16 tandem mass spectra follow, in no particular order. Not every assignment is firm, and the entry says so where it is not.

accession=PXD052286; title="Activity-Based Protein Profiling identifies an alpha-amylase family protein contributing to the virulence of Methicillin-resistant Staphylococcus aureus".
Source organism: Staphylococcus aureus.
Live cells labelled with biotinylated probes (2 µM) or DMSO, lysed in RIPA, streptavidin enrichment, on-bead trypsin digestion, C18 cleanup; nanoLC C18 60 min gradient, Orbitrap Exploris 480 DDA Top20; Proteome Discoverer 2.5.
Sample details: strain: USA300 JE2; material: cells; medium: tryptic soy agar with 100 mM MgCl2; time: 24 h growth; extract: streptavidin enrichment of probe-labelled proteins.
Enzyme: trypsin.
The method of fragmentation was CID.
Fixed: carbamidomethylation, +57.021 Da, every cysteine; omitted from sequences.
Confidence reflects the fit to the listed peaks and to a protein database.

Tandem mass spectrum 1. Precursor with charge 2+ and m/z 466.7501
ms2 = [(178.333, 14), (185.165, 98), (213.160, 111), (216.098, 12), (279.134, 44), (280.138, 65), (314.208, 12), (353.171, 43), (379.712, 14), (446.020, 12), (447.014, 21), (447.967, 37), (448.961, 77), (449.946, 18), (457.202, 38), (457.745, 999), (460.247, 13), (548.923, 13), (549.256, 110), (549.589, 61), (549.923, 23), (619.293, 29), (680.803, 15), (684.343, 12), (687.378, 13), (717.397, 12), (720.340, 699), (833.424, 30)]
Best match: VLTDDIEK
P(correct): 0.90
Intensity explained: 75%
Annotated peaks:
mz,ion
619.293,y5
720.340,y6 +T
833.424,y7 +L
213.160,b2 +VL
314.208,b3 +T
185.165,a2
457.745,prec-18^2

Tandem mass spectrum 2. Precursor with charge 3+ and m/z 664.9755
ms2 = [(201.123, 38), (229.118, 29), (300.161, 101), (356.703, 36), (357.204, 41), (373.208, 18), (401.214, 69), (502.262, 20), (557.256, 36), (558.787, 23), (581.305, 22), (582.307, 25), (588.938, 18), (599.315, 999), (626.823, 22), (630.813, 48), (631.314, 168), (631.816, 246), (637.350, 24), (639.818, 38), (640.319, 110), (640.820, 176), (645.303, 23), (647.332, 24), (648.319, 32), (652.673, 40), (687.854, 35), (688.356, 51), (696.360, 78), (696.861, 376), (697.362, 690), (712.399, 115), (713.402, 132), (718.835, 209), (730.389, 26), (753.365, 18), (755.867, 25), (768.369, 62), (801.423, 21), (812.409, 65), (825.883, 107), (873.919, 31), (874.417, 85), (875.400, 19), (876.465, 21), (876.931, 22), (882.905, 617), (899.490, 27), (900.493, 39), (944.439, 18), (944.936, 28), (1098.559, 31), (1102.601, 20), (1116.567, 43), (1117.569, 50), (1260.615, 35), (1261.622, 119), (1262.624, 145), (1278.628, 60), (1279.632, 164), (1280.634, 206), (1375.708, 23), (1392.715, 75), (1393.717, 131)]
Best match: DINDVFDAFQEMAHNVK
P(correct): 0.90
Intensity explained: 18%
Annotated peaks:
mz,ion
645.303,y11^2
718.835,y12^2 +F
768.369,y13^2 +V
825.883,y14^2 +D
882.905,y15^2 +N
588.938,y15^3
229.118,b2 +DI
557.256,b5 +NDV
201.123,a2

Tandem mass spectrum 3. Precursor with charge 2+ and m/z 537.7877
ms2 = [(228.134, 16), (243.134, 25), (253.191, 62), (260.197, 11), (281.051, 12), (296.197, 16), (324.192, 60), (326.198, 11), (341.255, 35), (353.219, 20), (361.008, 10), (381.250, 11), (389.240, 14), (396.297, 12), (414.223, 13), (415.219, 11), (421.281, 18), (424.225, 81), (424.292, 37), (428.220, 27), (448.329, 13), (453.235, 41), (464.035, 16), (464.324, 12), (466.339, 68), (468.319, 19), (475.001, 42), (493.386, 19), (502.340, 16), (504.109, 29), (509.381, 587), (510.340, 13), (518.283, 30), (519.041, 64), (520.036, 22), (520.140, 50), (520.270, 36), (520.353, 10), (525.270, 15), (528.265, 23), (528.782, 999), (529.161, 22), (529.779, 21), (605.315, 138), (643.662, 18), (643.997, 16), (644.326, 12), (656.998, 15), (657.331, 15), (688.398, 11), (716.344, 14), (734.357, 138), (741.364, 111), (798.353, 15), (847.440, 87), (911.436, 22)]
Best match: QVIESEELK
P(correct): 0.99
Intensity explained: 52%
Annotated peaks:
mz,ion
260.197,y2 +LK
389.240,y3 +E
518.283,y4 +E
605.315,y5 +S
734.357,y6 +E
847.440,y7 +I
424.225,y7^2
228.134,b2 +QV
716.344,y6-18
415.219,y7-18^2
324.192,b3-17
453.235,b4-17
798.353,b7-17
911.436,b8-17
528.782,prec-18^2
243.134,int(IE)

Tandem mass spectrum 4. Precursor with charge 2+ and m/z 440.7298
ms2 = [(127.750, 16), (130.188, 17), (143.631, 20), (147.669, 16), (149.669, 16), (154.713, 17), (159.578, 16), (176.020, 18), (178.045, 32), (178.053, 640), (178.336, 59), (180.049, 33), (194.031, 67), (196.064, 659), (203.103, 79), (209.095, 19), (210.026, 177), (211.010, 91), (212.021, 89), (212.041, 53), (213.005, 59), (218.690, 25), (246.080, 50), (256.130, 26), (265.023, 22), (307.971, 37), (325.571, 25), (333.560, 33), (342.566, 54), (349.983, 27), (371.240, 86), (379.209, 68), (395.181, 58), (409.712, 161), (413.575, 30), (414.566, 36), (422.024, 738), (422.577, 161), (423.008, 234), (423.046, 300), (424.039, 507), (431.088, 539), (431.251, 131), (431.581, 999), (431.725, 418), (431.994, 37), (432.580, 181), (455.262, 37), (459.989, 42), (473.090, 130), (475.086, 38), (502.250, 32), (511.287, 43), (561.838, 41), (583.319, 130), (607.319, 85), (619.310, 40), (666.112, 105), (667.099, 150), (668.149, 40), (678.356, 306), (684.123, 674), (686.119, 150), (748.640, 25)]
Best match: TTADIFGR
P(correct): 0.85
Other contenders: none of these (confidence 0.15)
Intensity explained: 11%
Annotated peaks:
mz,ion
379.209,y3 +FGR
607.319,y5 +DI
678.356,y6 +A
203.103,b2 +TT
502.250,b5 +ADI
256.130,b3-18
431.725,prec-18^2

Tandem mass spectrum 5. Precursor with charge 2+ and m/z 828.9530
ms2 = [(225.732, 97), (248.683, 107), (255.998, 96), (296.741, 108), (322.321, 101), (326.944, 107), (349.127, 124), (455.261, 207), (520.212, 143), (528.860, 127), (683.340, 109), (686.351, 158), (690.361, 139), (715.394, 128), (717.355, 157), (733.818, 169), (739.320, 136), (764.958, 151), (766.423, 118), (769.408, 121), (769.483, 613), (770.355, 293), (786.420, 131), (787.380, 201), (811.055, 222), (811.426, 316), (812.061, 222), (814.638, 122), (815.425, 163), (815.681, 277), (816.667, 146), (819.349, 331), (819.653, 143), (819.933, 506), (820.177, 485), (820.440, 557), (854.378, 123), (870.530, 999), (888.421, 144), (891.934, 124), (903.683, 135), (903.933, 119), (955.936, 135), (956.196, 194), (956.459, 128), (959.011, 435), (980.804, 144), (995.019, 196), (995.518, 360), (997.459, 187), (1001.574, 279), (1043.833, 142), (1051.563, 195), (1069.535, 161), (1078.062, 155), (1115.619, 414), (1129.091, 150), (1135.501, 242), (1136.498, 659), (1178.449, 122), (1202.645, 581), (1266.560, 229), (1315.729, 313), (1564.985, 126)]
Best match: NLNLSNMTPIEALVK
P(correct): 0.99
Intensity explained: 33%
Annotated peaks:
mz,ion
769.483,y7
870.530,y8 +T
1001.574,y9 +M
1115.619,y10 +N
1202.645,y11 +S
1315.729,y12 +L
715.394,y13^2 +N
455.261,b4
787.380,b7 +SNM
888.421,b8 +T
770.355,b7-17
820.440,prec-17^2

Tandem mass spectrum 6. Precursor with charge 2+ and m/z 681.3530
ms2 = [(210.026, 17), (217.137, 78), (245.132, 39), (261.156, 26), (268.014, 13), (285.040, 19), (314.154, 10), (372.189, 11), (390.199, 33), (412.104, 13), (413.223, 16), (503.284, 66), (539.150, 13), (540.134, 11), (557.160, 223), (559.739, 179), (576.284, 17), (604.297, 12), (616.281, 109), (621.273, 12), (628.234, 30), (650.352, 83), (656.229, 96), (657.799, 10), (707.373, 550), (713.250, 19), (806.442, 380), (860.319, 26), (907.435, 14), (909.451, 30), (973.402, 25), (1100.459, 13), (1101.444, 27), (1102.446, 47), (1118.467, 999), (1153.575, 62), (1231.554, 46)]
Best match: ALDIDEMAVSVAK
P(correct): 0.60
Other contenders: none of these (confidence 0.40)
Annotated peaks: no assignments

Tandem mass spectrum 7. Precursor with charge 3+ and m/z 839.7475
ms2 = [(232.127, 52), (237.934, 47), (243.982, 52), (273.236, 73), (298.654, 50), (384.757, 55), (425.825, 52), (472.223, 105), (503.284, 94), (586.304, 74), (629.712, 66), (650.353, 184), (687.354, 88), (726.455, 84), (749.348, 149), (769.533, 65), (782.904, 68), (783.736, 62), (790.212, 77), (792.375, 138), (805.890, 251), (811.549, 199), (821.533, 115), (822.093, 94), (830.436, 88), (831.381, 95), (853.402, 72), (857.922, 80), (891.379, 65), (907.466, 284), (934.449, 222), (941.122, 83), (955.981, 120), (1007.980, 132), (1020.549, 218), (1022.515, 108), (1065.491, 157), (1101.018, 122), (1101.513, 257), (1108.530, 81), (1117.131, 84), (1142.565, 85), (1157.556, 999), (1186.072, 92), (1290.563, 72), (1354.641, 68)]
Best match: SHYNIEVPEDAEIIAWFDAIGK
P(correct): 0.90
Intensity explained: 54%
Annotated peaks:
mz,ion
503.284,y5
650.353,y6 +F
907.466,y8 +AW
1020.549,y9 +I
749.348,b13^2
805.890,b14^2 +I
934.449,b16^2 +AW
1007.980,b17^2 +F
1065.491,b18^2 +D
1101.018,b19^2 +A
1157.556,b20^2 +I
1186.072,b21^2 +G
1101.513,b19^2 13C

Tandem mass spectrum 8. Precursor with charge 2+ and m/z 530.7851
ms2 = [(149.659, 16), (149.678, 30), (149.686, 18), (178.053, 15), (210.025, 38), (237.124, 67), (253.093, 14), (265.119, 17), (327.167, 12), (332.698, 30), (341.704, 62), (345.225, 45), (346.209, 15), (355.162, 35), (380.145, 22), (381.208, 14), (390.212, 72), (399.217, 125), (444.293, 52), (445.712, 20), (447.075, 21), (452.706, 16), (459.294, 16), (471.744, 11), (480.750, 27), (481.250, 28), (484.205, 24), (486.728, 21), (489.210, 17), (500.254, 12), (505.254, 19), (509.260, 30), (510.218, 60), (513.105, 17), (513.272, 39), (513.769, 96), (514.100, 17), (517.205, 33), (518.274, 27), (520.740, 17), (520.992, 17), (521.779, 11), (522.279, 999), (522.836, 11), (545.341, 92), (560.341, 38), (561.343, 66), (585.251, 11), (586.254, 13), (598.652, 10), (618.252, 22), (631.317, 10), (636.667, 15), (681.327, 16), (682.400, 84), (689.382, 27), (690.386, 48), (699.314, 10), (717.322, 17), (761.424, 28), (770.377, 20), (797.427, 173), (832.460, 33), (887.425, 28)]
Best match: QTAAETLAQK
P(correct): 0.90
Intensity explained: 38%
Annotated peaks:
mz,ion
346.209,y3 +AQK
459.294,y4 +L
560.341,y5 +T
689.382,y6 +E
355.162,b4-17
484.205,b5-17
585.251,b6-17
521.779,prec-18^2
522.279,prec-17^2

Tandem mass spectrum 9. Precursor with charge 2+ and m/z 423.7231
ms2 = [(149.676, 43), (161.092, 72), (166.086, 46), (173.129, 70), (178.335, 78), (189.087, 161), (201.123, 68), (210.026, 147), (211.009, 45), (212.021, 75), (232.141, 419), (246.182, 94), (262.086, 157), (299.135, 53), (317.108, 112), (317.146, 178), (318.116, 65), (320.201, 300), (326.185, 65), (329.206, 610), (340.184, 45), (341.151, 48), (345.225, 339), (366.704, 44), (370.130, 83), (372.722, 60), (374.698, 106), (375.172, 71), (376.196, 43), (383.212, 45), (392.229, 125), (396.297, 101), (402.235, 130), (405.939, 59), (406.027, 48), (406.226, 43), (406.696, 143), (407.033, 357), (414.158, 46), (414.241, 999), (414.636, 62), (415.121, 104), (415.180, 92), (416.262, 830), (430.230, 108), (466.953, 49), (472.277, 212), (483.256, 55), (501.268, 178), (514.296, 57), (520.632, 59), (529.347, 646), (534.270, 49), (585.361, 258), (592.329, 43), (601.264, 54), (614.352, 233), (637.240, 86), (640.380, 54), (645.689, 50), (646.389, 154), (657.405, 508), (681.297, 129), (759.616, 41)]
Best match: NM[+15.9949]LPEVK
P(correct): 0.90
Intensity explained: 9%
Annotated peaks:
mz,ion
246.182,y2 +VK
472.277,y4 +PE
585.361,y5 +L
366.704,y6^2 +M[+15.9949]
262.086,b2 +NM[+15.9949]
375.172,b3 +L
601.264,b5 +PE

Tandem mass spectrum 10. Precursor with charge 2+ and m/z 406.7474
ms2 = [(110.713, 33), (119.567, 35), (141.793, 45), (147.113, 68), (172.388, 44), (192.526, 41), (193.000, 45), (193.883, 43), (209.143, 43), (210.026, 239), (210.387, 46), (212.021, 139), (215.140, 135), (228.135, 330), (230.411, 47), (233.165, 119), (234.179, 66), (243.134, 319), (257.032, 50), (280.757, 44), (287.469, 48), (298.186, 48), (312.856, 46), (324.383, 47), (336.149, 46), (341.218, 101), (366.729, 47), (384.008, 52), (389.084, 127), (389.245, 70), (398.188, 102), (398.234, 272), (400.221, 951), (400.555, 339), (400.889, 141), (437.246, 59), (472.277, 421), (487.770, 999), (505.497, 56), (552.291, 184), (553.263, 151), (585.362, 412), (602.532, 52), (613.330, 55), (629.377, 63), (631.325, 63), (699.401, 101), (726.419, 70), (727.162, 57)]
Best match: LNIPLDK
P(correct): 0.85
Other contenders: none of these (confidence 0.15)
Intensity explained: 24%
Annotated peaks:
mz,ion
147.113,y1 +K
472.277,y4 +PLD
585.362,y5 +I
699.401,y6 +N
228.135,b2 +LN
341.218,b3 +I
398.234,prec-17^2

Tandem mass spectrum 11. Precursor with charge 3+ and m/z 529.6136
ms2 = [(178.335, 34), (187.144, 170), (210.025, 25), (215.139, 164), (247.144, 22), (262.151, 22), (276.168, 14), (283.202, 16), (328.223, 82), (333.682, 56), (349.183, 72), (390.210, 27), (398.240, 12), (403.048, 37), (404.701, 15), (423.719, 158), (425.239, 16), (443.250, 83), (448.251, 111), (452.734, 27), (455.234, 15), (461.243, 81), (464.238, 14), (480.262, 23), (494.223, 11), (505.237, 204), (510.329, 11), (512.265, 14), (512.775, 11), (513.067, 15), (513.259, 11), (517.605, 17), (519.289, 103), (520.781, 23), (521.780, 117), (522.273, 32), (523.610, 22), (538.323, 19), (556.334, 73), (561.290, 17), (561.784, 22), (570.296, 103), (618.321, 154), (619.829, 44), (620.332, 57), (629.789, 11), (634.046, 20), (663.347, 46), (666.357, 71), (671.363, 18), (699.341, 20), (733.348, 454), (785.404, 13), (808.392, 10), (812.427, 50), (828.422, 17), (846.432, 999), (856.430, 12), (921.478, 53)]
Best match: QVHLQSDIFAVSSR
P(correct): 0.90
Intensity explained: 22%
Annotated peaks:
mz,ion
262.151,y2 +SR
349.183,y3 +S
448.251,y4 +V
519.289,y5 +A
666.357,y6 +F
333.682,y6^2
808.392,b7
404.701,b7^2
921.478,b8 +I
461.243,b8^2
570.296,b10^2 +FA
619.829,b11^2 +V
663.347,b12^2 +S
452.734,b8-17^2
561.290,b10-18^2
561.784,b10-17^2
523.610,prec-18^3
620.332,b11^2 13C

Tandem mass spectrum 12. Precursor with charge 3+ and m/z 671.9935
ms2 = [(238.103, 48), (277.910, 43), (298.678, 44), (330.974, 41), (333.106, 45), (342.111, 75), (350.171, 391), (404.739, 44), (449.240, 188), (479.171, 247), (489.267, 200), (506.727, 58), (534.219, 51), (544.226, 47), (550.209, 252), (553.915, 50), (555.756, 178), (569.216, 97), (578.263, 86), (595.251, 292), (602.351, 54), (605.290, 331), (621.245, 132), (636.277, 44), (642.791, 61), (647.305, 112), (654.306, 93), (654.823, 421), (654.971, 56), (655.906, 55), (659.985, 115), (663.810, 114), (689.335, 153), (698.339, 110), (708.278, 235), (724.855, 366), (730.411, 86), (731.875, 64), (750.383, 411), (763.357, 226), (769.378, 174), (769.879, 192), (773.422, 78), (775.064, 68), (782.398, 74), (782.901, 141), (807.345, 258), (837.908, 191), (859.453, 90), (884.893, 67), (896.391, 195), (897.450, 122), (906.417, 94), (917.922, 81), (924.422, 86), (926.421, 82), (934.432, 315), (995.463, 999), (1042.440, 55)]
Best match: ESSFTLDDFLEQLDQVK
P(correct): 0.90
Intensity explained: 9%
Annotated peaks:
mz,ion
489.267,y4
602.351,y5 +L
730.411,y6 +Q
859.453,y7 +E
731.875,y12^2
782.398,y13^2 +T
1042.440,b9
534.219,b5-18
647.305,b6-18

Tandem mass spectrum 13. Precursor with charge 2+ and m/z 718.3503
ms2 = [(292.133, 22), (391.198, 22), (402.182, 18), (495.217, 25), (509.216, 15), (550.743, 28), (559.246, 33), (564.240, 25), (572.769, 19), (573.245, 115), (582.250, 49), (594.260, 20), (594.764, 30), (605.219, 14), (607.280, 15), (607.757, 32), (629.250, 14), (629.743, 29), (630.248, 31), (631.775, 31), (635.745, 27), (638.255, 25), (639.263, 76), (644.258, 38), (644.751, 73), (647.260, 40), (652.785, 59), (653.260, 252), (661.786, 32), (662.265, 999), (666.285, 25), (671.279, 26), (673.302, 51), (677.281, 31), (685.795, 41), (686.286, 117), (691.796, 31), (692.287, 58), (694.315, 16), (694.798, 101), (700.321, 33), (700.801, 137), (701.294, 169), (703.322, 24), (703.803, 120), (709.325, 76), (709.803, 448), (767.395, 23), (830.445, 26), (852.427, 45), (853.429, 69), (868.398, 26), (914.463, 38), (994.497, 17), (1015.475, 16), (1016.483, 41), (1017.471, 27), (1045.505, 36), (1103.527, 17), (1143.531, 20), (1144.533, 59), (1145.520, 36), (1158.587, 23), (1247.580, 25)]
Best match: NYLMFGTDLFSK
P(correct): 0.90
Intensity explained: 3%
Annotated peaks:
mz,ion
767.395,y7
914.463,y8 +F
1045.505,y9 +M
1158.587,y10 +L
391.198,b3 +NYL

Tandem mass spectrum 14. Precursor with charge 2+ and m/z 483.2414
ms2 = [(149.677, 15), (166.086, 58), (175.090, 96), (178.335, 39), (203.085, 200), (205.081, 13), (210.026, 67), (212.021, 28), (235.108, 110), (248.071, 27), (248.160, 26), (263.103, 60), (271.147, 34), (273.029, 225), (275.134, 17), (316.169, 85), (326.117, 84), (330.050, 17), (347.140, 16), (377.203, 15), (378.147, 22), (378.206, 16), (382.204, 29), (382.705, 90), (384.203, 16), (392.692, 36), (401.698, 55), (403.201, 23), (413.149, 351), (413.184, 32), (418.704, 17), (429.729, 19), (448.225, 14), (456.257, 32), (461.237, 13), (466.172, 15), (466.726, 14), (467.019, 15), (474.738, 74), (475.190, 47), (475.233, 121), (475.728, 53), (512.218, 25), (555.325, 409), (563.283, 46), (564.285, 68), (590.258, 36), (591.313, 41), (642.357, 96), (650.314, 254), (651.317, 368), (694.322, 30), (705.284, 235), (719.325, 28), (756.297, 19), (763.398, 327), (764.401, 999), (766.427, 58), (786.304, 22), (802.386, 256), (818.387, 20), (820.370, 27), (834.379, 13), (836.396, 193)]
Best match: AMISWETK
P(correct): 0.99
Intensity explained: 19%
Annotated peaks:
mz,ion
248.160,y2 +TK
377.203,y3 +E
563.283,y4 +W
650.314,y5 +S
763.398,y6 +I
382.204,y6^2
203.085,b2 +AM
316.169,b3 +I
403.201,b4 +S
175.090,a2

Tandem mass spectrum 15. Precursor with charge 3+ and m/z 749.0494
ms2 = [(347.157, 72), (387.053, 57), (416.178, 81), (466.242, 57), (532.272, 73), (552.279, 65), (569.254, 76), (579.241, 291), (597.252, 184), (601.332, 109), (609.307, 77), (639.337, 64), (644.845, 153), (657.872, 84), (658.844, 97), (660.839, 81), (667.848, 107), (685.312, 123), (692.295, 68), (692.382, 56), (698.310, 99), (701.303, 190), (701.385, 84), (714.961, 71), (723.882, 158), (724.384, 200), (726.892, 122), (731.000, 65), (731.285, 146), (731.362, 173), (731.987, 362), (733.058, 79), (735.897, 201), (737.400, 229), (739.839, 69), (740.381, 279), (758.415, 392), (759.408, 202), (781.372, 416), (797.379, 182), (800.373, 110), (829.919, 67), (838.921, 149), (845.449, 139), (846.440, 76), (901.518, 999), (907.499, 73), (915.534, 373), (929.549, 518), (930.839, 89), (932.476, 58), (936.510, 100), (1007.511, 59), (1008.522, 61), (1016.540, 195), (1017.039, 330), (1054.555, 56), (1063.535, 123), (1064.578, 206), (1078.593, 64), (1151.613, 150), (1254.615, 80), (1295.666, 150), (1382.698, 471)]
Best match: VNNAGLGPTTPIDTITEEQFK
P(correct): 0.60
Other contenders: none of these (confidence 0.40)
Annotated peaks:
mz,ion
781.372,y6
660.839,y11^2
838.921,y15^2
829.919,y15-18^2
1007.511,y19-18^2
552.279,b6-17
609.307,b7-17

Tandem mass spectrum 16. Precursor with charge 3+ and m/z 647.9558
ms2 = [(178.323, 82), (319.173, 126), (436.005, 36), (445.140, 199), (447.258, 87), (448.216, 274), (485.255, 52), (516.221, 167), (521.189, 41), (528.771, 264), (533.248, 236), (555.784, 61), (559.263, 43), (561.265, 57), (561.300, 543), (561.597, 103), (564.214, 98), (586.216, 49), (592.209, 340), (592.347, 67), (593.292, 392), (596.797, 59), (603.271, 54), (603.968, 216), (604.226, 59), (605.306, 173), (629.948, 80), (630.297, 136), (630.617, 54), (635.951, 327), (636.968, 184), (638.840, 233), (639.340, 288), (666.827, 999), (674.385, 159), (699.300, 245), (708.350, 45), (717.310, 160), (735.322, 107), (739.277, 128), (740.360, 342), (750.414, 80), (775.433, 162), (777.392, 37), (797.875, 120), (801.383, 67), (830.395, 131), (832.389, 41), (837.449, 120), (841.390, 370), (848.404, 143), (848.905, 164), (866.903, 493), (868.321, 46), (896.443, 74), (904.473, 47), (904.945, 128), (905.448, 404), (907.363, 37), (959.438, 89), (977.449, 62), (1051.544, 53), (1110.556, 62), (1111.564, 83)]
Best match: EMSDFFESTIEHGADVK
P(correct): 0.90
Intensity explained: 33%
Annotated peaks:
mz,ion
485.255,y9^2
528.771,y10^2 +S
593.292,y11^2 +E
666.827,y12^2 +F
740.360,y13^2 +F
797.875,y14^2 +D
841.390,y15^2 +S
561.265,y15^3
832.389,y15-18^2
445.140,b4-18
592.209,b5-18
739.277,b6-18
868.321,b7-18
561.597,y15^3 13C